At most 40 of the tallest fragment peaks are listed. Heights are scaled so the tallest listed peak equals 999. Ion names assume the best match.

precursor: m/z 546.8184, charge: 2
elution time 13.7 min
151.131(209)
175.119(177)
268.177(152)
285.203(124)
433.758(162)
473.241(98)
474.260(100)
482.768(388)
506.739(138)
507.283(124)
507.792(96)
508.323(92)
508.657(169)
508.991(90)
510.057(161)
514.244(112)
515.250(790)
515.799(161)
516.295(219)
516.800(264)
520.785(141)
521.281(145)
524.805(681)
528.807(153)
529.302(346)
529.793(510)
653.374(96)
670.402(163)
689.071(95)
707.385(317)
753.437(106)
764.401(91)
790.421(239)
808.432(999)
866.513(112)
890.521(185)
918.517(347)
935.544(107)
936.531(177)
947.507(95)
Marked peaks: 175.119 y(1), 707.385 y(6), 808.432 y(7), 482.768 y(8)++, 285.203 b(2), 670.402 b(6), 918.517 b(8), 790.421 y(7)-H2O, 947.507 y(8)-NH3, 474.260 y(8)-NH3++, 268.177 b(2)-NH3, 653.374 b(6)-NH3, 753.437 b(7)-H2O, 890.521 a(8)
Shortlist: {"KRTGVQTFR": "high, 99%"}
Mods: none
Chemical formula: C47H81N17O13
Calculated monoisotopic mass: 1091.6200 Da
Explained intensity: 39%
Cleavages seen: 5 of 8
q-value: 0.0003
From protein: Coatomer subunit alpha (COPA, P53621)
Observed mass: 1091.622 Da
Stretches of unproven order: G4-Q6, T7-F8

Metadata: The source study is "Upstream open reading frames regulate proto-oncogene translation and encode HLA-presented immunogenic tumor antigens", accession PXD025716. Source organism: Homo sapiens. Protease treatment was omitted before the peptides were measured. Ions fragmented via CID.